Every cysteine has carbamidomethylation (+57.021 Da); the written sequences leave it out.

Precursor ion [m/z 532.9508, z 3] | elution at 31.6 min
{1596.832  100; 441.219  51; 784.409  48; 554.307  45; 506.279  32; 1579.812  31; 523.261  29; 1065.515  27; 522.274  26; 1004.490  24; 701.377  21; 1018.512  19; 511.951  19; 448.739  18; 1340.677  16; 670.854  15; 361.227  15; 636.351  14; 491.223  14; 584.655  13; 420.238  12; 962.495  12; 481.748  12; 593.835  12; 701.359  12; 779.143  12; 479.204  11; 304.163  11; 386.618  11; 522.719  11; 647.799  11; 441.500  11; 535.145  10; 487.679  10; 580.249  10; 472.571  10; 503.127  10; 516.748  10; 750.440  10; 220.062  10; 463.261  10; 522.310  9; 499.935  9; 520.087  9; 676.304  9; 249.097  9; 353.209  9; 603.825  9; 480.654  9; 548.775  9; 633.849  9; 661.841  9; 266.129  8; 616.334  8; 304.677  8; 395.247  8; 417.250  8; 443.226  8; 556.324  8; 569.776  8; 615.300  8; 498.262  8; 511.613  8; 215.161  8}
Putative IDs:
1. KQHELLM[Oxidation]FIHER - 0.99
Elemental formula: C71H113N21O19S
Calculated monoisotopic mass: 1595.8242 Da
Bonds covered: 7 of 11
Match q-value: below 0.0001
Taxon: Caulobacter vibrioides
Precursor neutral mass: 1595.831 Da
Ions assigned:
{1596.832  100 parent; 441.219  51 y3; 784.409  48 y6-CH4SO; 554.307  45 y4; 506.279  32 ?; 1579.812  31 ?; 523.261  29 b4; 1065.515  27 ?; 522.274  26 b8^2; 1004.490  24 ?; 701.377  21 y5; 1018.512  19 ?; 511.951  19 ?; 448.739  18 b7^2; 1340.677  16 y10; 670.854  15 ?; 361.227  15 ?; 636.351  14 b5; 491.223  14 ?; 584.655  13 ?; 420.238  12 ?; 962.495  12 ?; 481.748  12 ?; 593.835  12 ?; 701.359  12 ?; 779.143  12 ?; 479.204  11 ?; 304.163  11 y2; 386.618  11 ?; 522.719  11 ?; 647.799  11 ?; 441.500  11 ?; 535.145  10 ?; 487.679  10 ?; 580.249  10 ?; 472.571  10 ?; 503.127  10 ?; 516.748  10 ?; 750.440  10 ?; 220.062  10 ?; 463.261  10 ?; 522.310  9 ?; 499.935  9 ?; 520.087  9 ?; 676.304  9 ?; 249.097  9 ?; 353.209  9 ?; 603.825  9 ?; 480.654  9 ?; 548.775  9 ?; 633.849  9 ?; 661.841  9 y10-H2O^2; 266.129  8 ?; 616.334  8 ?; 304.677  8 ?; 395.247  8 ?; 417.250  8 ?; 443.226  8 ?; 556.324  8 ?; 569.776  8 ?; 615.300  8 ?; 498.262  8 ?; 511.613  8 ?; 215.161  8 ?}

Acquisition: This sample is of Caulobacter vibrioides NA1000 origin. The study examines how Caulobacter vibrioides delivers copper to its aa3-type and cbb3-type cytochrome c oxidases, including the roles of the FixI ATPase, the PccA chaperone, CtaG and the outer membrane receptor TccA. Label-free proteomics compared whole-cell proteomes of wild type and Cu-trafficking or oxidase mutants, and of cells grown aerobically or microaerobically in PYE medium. The proteins had been digested by trypsin. Tandem mass spectra were obtained on timsTOF Pro.